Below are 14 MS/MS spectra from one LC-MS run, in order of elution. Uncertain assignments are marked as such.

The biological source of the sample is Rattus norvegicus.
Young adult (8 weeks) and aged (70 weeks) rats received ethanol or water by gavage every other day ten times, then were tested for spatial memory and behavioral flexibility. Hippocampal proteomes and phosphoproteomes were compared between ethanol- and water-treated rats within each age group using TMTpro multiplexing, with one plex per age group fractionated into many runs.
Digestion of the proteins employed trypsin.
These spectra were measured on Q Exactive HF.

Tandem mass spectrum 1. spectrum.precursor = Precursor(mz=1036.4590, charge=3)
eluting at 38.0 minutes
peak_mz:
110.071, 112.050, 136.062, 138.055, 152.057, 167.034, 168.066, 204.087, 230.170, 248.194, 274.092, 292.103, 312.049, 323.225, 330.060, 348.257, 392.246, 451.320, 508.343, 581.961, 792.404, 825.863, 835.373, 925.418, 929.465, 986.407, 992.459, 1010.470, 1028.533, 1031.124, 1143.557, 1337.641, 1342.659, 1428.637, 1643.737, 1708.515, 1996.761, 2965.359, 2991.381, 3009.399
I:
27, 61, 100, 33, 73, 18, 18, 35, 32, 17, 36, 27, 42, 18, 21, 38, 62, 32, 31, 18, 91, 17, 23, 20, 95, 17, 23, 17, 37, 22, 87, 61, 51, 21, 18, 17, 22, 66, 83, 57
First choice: [TMTpro]-SPTSDHVN[Deamidated]GHC[Carbamidomethyl]T[Phospho]SPTSQSC[Carbamidomethyl]SSGK[TMTpro]
Confidence: good
Calculated monoisotopic mass: 3106.3618 Da | Protein: Syntaxin binding protein 5L (Stxbp5l, D3ZU84)
Peaks accounted for: 110.071 = Imm-H | 392.246 = b1 | 451.320 = y1 | 508.343 = y2 | 792.404 = b5 | 929.465 = b6 | 1028.533 = b7 | 1143.557 = b8 | 1337.641 = b10 | 1342.659 = y10

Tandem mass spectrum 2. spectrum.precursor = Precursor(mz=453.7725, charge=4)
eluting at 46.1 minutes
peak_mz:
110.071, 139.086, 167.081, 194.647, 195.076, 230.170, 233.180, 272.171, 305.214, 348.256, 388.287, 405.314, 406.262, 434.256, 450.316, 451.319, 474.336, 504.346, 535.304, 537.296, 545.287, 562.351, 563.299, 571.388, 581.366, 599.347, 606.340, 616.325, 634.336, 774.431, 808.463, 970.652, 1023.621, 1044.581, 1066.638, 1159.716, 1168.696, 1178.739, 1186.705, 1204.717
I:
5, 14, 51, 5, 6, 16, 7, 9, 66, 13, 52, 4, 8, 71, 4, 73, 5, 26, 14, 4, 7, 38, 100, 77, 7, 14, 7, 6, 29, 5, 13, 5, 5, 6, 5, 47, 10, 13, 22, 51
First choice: [TMTpro]-EEAK[TMTpro]SPE[Dehydrated]K[TMTpro]
Confidence: tentative
Other possibilities: [TMTpro]-EEAK[TMTpro]S[Dehydrated]PEK[TMTpro] - speculative
Protein: Neurofilament heavy polypeptide (Nefh, P16884)
Peaks accounted for, taking the likeliest candidate: 305.214 = whole tag | 406.262 = a1 | 434.256 = b1 | 451.319 = y1 | 504.346 = int(AK[TMTpro]) | 535.304 = a2 | 545.287 = b2-H2O | 562.351 = y2 | 563.299 = b2 | 606.340 = a3 | 616.325 = b3-H2O | 634.336 = b3 | 1066.638 = b4 | 1178.739 = y5

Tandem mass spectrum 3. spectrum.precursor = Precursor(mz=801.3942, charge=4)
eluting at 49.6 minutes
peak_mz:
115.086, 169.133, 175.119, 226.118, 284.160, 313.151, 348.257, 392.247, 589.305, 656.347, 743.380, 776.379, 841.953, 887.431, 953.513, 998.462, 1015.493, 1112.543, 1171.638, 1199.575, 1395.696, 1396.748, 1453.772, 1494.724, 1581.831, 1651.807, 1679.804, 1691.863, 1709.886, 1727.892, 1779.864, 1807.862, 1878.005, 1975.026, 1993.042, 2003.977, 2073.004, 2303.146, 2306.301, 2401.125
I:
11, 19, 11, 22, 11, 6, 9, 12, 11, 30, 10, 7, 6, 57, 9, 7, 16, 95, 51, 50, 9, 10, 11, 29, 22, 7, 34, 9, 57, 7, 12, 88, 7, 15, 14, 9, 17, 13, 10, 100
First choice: [TMTpro]-SPS[Phospho]Q[Deamidated]QRLSPQGQQPVSPQSGSPQQQR
Confidence: tentative
Other possibilities: [TMTpro]-SPS[Phospho]QQ[Deamidated]RLSPQGQQPVSPQSGSPQQQR - tentative
Protein: Synapsin-3 (Syn3, O70441)
Peaks accounted for, taking the likeliest candidate: 175.119 = y1 | 226.118 = int(PQ) | 284.160 = int(PVS) | 313.151 = int(SPQ) | 392.247 = b1 | 656.347 = y5 | 743.380 = y6 | 776.379 = b11^2 | 887.431 = y8 | 953.513 = b15-H3PO4^2 | 998.462 = y9-NH3 | 1015.493 = y9 | 1112.543 = y10 | 1171.638 = b8-H3PO4 | 1199.575 = y11 | 1395.696 = y13 | 1396.748 = b10-H3PO4 | 1453.772 = b11-H3PO4 | 1494.724 = b10 | 1581.831 = b12-H3PO4 | 1651.807 = y15 | 1679.804 = b12 | 1709.886 = b13-H3PO4 | 1779.864 = a13 | 1807.862 = b13 | 1993.042 = b16-H3PO4 | 2003.977 = b15 | 2073.004 = b16-H2O

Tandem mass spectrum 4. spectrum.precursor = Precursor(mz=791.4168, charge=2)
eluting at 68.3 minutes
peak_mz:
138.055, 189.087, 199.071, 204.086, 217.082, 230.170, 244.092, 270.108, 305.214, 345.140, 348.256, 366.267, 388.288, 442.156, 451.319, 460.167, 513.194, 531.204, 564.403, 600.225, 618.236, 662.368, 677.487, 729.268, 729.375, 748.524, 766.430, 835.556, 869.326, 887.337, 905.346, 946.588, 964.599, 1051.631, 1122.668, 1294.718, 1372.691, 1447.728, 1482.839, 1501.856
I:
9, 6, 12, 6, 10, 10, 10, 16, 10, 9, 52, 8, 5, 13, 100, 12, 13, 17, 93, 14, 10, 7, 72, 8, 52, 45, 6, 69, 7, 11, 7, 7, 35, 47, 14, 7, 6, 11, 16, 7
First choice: DTAGDASESALLK[TMTpro]
Confidence: firm
Calculated monoisotopic mass: 1580.8218 Da | Protein: Sodium/potassium-transporting ATPase subunit alpha-2 (Atp1a2, P06686)
Peaks accounted for: 189.087 = a2 | 199.071 = b2-H2O | 217.082 = b2 | 244.092 = int(AGD) | 270.108 = b3-H2O | 305.214 = whole tag | 345.140 = b4 | 442.156 = b5-H2O | 451.319 = y1 | 460.167 = b5 | 513.194 = b6-H2O | 531.204 = b6 | 564.403 = y2 | 600.225 = b7-H2O | 618.236 = b7 | 677.487 = y3 | 729.268 = b8-H2O | 748.524 = y4 | 835.556 = y5 | 887.337 = b10-H2O | 905.346 = b10 | 946.588 = y6-H2O | 964.599 = y6 | 1051.631 = y7 | 1122.668 = y8 | 1294.718 = y10

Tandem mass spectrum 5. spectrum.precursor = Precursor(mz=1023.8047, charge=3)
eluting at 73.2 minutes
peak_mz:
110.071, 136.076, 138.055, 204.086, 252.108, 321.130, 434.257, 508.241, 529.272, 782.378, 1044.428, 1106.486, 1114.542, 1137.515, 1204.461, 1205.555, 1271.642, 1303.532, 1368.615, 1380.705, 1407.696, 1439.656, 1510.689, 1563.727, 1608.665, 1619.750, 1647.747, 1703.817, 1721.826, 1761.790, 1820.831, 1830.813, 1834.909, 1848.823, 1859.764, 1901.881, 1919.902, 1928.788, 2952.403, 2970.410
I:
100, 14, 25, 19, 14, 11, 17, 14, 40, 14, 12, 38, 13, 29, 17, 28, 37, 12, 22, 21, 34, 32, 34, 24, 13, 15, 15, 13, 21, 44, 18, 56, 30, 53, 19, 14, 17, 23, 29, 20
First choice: [TMTpro]-TLAQSYTSDHPSELPEEPSS[Phospho]PQER
Confidence: fair
Other possibilities: [TMTpro]-TLAQSYTSDHPSELPEEPS[Phospho]SPQER - speculative
Protein: Microtubule-associated protein 2 (Map2, P15146)
Peaks accounted for, taking the likeliest candidate: 110.071 = Imm-H | 136.076 = Imm-Y | 529.272 = y4 | 782.378 = y7-H3PO4 | 1137.515 = y10-H3PO4 | 1271.642 = b9 | 1439.656 = b23-NH3^2 | 1563.727 = y14-H3PO4 | 1703.817 = b13-H2O | 1721.826 = b13 | 1834.909 = b14

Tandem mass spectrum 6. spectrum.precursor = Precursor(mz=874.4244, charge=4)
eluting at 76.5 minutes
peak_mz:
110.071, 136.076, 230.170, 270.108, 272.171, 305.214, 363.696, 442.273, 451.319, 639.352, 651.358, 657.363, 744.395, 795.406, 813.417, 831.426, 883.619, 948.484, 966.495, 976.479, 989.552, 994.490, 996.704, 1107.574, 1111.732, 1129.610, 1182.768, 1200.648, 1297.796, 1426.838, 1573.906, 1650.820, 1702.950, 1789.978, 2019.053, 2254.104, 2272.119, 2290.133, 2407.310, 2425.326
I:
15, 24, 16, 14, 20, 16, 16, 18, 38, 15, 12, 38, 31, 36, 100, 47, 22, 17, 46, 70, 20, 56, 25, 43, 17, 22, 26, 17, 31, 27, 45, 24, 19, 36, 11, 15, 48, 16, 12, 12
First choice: [TMTpro]-HSQSSYISS[Phospho]DNDSEFEDADIK[TMTpro]K[TMTpro]
Confidence: tentative
Other possibilities: [TMTpro]-HSQSSYIS[Phospho]SDNDSEFEDADIK[TMTpro]K[TMTpro] - speculative; [TMTpro]-HSQSSYISSDNDS[Phospho]EFEDADIK[TMTpro]K[TMTpro] - speculative
Peaks accounted for, taking the likeliest candidate: 110.071 = Imm-H | 136.076 = Imm-Y | 305.214 = whole tag | 363.696 = b4-H2O^2 | 442.273 = b1 | 451.319 = y1 | 639.352 = b3-H2O | 657.363 = b3 | 744.395 = b4 | 813.417 = b5-H2O | 831.426 = b5 | 883.619 = y2 | 966.495 = a6 | 976.479 = b6-H2O | 994.490 = b6 | 996.704 = y3 | 1107.574 = b7 | 1111.732 = y4 | 1182.768 = y5 | 1297.796 = y6 | 1426.838 = y7 | 1573.906 = y8 | 1702.950 = y9 | 1789.978 = y10 | 2019.053 = y12 | 2290.133 = y15-H3PO4

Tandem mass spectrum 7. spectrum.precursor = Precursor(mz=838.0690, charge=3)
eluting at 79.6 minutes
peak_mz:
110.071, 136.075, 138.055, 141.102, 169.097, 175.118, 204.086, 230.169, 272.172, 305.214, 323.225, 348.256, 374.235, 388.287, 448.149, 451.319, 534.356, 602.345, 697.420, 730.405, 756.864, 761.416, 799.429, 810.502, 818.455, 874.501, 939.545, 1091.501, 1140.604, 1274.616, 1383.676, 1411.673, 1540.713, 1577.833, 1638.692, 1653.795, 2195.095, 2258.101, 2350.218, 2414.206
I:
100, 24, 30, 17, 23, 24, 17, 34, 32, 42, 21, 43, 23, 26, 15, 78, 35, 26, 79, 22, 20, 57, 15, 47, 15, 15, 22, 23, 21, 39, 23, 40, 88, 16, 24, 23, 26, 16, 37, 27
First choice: [TMTpro]-S[Phospho]LDGASVN[Deamidated]ENHEIYM[Oxidation]K[TMTpro]
Confidence: tentative
Other possibilities: [TMTpro]-S[Phospho]LDGASVNEN[Deamidated]HEIYM[Oxidation]K[TMTpro] - speculative
Protein: Erythrocyte membrane protein band 4.1-like 3 (Epb41l3, A6KF70)
Peaks accounted for, taking the likeliest candidate: 110.071 = Imm-H | 136.075 = Imm-Y | 305.214 = whole tag | 451.319 = y1 | 534.356 = y2-CH4SO | 602.345 = b3-H3PO4 | 697.420 = y3-CH4SO | 730.405 = b5-H3PO4 | 761.416 = y3 | 810.502 = y4-CH4SO | 874.501 = y4 | 939.545 = y5-CH4SO | 1140.604 = y6 | 1274.616 = b10-H3PO4 | 1383.676 = y8 | 1411.673 = b11-H3PO4 | 1540.713 = b12-H3PO4 | 1638.692 = b12 | 1653.795 = b13-H3PO4

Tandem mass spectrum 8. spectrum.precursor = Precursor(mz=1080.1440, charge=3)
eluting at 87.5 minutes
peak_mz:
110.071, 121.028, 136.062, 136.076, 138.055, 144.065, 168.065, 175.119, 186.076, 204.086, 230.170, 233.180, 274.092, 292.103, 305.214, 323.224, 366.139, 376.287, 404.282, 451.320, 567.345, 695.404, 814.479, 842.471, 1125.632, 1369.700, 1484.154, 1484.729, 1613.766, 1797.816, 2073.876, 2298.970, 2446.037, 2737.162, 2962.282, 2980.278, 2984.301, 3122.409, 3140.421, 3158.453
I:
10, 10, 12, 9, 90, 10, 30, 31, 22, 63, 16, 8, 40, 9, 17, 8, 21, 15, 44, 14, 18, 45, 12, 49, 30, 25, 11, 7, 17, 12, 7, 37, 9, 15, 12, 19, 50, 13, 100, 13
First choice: [TMTpro]-VYQFPEC[Carbamidomethyl]DS[Phospho]DEDEDFK[TMTpro]QQDR
Confidence: firm
Calculated monoisotopic mass: 3237.4095 Da
Peaks accounted for: 136.076 = Imm-Y | 175.119 = y1 | 305.214 = whole tag | 376.287 = a1 | 404.282 = b1 | 567.345 = b2 | 695.404 = b3 | 814.479 = a4 | 842.471 = b4 | 1125.632 = y6 | 1369.700 = y8 | 1484.729 = y9 | 1613.766 = y10 | 1797.816 = y12-H3PO4 | 2298.970 = y16-H3PO4 | 2446.037 = y17-H3PO4 | 2737.162 = y19-H3PO4

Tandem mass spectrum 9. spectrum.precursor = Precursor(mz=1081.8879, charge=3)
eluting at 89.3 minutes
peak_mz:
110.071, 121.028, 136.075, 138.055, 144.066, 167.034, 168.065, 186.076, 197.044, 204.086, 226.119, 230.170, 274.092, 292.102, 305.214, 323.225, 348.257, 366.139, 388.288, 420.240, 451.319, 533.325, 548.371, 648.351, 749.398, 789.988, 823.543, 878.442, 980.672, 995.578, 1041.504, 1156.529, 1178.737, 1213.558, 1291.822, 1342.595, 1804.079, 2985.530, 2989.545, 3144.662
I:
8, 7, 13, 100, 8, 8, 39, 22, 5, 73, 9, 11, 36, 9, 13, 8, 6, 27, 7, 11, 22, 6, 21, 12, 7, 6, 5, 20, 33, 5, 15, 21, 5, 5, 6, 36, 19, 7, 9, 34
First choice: [TMTpro]-DIDTEYN[Deamidated]GEPQS[Phospho]SILESPK[TMTpro]K[TMTpro]
Confidence: good
Calculated monoisotopic mass: 3242.6417 Da | Protein: Formin 2 (Fmn2, A0A8I6GLS8)
Peaks accounted for: 136.075 = Imm-Y | 305.214 = whole tag | 420.240 = b1 | 451.319 = y1 | 533.325 = b2 | 648.351 = b3 | 749.398 = b4 | 789.988 = y9-H3PO4^2 | 878.442 = b5 | 980.672 = y3 | 995.578 = y13-H3PO4^2 | 1041.504 = b6 | 1156.529 = b7 | 1178.737 = y5-H2O | 1213.558 = b8 | 1291.822 = y6-H2O | 1342.595 = b9 | 1804.079 = y11-H3PO4

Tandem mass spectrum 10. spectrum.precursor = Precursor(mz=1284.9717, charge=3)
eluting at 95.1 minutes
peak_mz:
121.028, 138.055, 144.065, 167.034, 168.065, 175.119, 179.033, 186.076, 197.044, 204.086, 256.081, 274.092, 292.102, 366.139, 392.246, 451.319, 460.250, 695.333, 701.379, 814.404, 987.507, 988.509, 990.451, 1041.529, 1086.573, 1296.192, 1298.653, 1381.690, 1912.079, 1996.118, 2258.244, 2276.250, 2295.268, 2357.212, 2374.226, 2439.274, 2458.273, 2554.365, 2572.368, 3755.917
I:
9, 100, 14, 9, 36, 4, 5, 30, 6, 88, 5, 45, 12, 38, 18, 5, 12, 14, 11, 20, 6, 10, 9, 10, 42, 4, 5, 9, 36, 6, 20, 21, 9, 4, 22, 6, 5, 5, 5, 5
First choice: [TMTpro]-SPPDQSAVPN[Deamidated]T[Phospho]PPS[Phospho]TPVK[TMTpro]LEGGLPQEPTSR
Confidence: good
Calculated monoisotopic mass: 3851.8881 Da | Protein: Alpha-adducin (Add1, Q63028)
Peaks accounted for: 175.119 = y1 | 392.246 = b1 | 460.250 = y4 | 701.379 = b4 | 814.404 = y7 | 987.507 = b7 | 1041.529 = y10 | 1086.573 = b8 | 1298.653 = b10 | 1381.690 = b11-H3PO4 | 1912.079 = y15 | 2276.250 = y19-H3PO4 | 2357.212 = y19-NH3 | 2374.226 = y19

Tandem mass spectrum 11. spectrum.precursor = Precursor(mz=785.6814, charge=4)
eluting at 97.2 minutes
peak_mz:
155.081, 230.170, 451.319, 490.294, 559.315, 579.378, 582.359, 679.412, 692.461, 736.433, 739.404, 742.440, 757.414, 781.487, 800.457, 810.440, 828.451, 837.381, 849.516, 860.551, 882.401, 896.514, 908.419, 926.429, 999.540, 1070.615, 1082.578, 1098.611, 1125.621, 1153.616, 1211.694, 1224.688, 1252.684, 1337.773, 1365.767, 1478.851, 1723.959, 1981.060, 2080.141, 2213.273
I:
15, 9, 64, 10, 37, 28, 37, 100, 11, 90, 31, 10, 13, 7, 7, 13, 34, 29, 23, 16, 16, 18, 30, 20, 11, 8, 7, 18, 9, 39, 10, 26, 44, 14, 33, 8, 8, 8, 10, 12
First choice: [TMTpro]-GQS[Phospho]PTAPGPPK[TMTpro]DQ[Deamidated]GAVLLGPMK[TMTpro]
Confidence: good
Other possibilities: [TMTpro]-GQS[Phospho]PTAPGPPK[TMTpro]DQGAVLLGPMK[TMTpro] isolated at M+1 - speculative
Calculated monoisotopic mass: 3138.6970 Da | Protein: Microtubule-associated protein 6 (Map6, Q63560)
Peaks accounted for, taking the likeliest candidate: 155.081 = int(PG) | 451.319 = y1 | 490.294 = b2 | 559.315 = b3-H3PO4 | 582.359 = y2 | 679.412 = y3 | 736.433 = y4 | 742.440 = int(PPK[TMTpro]D) | 757.414 = b5-H3PO4 | 781.487 = int(PGPPK[TMTpro]) | 828.451 = b6-H3PO4 | 837.381 = b5-H2O | 849.516 = y5 | 896.514 = int(PGPPK[TMTpro]D) | 908.419 = b6-H2O | 926.429 = b6 | 1723.959 = b12-H3PO4 | 1981.060 = b15-H3PO4 | 2080.141 = b16-H3PO4

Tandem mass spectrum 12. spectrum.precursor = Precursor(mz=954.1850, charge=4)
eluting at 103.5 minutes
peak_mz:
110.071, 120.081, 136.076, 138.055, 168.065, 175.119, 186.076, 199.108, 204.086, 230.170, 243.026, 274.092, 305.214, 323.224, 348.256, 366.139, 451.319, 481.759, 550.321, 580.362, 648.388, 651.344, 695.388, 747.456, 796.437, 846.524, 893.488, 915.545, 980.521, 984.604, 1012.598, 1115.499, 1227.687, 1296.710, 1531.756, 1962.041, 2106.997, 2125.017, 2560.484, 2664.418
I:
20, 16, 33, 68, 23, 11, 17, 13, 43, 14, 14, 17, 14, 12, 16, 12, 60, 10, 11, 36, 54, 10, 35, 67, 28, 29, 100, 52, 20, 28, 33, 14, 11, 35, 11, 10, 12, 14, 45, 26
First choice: [TMTpro]-TLEVVS[Phospho]PSQS[Phospho]VTGSAGHT[Phospho]PYYQSPTDEK[TMTpro]
Confidence: tentative
Other possibilities: [TMTpro]-TLEVVS[Phospho]PSQS[Phospho]VTGS[Phospho]AGHTPYYQSPTDEK[TMTpro] - speculative; [TMTpro]-TLEVVS[Phospho]PSQS[Phospho]VT[Phospho]GSAGHTPYYQSPTDEK[TMTpro] - speculative
Protein: Microtubule-associated protein 1B (Map1b, P15205)
Peaks accounted for, taking the likeliest candidate: 110.071 = Imm-H | 136.076 = Imm-Y | 199.108 = int(PT) | 305.214 = whole tag | 366.139 = int(VVS[Phospho]) | 451.319 = y1 | 481.759 = y6-H2O^2 | 580.362 = y2 | 648.388 = b3 | 695.388 = y3 | 747.456 = b4 | 796.437 = y4 | 846.524 = b5 | 893.488 = y5 | 915.545 = b6-H3PO4 | 980.521 = y6 | 1012.598 = b7-H3PO4 | 1227.687 = b9-H3PO4 | 1531.756 = y10 | 2125.017 = y17-H3PO4

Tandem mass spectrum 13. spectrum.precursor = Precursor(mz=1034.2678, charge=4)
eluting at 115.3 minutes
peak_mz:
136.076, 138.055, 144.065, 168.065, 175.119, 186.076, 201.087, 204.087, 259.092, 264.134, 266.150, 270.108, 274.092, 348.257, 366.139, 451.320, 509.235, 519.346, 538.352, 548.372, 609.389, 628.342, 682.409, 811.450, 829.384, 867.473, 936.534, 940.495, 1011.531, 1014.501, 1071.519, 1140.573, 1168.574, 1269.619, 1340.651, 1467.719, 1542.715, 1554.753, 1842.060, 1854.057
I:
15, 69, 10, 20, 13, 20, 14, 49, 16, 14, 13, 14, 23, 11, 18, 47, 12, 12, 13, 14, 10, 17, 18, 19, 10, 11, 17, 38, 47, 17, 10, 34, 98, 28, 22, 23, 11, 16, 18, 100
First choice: [TMTpro]-TLYEEAEEASDISQQVANLAISPTTPGPAW[Dioxidation]PGDALR
Confidence: tentative
Peaks accounted for: 136.076 = Imm-Y | 175.119 = y1 | 201.087 = int(EA) | 259.092 = int(EE) | 266.150 = y5^2 | 270.108 = int(PGD) | 519.346 = b2 | 628.342 = y6 | 682.409 = b3 | 811.450 = b4 | 829.384 = y7-NH3 | 940.495 = b5 | 1011.531 = b6 | 1014.501 = y9 | 1071.519 = y10 | 1140.573 = b7 | 1168.574 = y11 | 1269.619 = b8 | 1340.651 = b9 | 1467.719 = y14 | 1542.715 = b11 | 1554.753 = y15

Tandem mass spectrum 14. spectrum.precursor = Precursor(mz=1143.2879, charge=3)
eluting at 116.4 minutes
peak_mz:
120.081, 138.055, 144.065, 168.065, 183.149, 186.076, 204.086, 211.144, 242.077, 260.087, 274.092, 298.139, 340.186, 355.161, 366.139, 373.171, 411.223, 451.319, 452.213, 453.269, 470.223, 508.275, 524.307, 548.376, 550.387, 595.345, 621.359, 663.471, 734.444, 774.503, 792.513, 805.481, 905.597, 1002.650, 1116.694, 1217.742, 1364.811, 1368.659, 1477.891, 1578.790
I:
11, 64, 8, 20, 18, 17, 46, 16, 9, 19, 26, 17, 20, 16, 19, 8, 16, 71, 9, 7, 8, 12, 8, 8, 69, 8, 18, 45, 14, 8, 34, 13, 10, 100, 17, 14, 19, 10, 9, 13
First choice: DGSIPLPAEILAGGC[Carbamidomethyl]AGGSQVIFTNPLEIVK[TMTpro]
Confidence: good
Calculated monoisotopic mass: 3426.8393 Da | Protein: Electrogenic aspartate/glutamate antiporter SLC25A12, mitochondrial (Slc25a12, F1LX07)
Peaks accounted for: 120.081 = Imm-F | 183.149 = int(IP-CO) | 211.144 = int(IP) | 242.077 = b3-H2O | 260.087 = b3 | 298.139 = int(PAE) | 340.186 = int(PLE) | 355.161 = b4-H2O | 373.171 = b4 | 411.223 = int(LPAE) | 451.319 = y1 | 452.213 = b5-H2O | 453.269 = int(PLEI) | 470.223 = b5 | 508.275 = int(PLPAE) | 524.307 = int(PAEIL) | 550.387 = y2 | 595.345 = int(PAEILA) | 621.359 = int(PLPAEI) | 663.471 = y3 | 774.503 = y4-H2O | 792.513 = y4 | 905.597 = y5 | 1002.650 = y6 | 1116.694 = y7 | 1217.742 = y8 | 1364.811 = y9 | 1477.891 = y10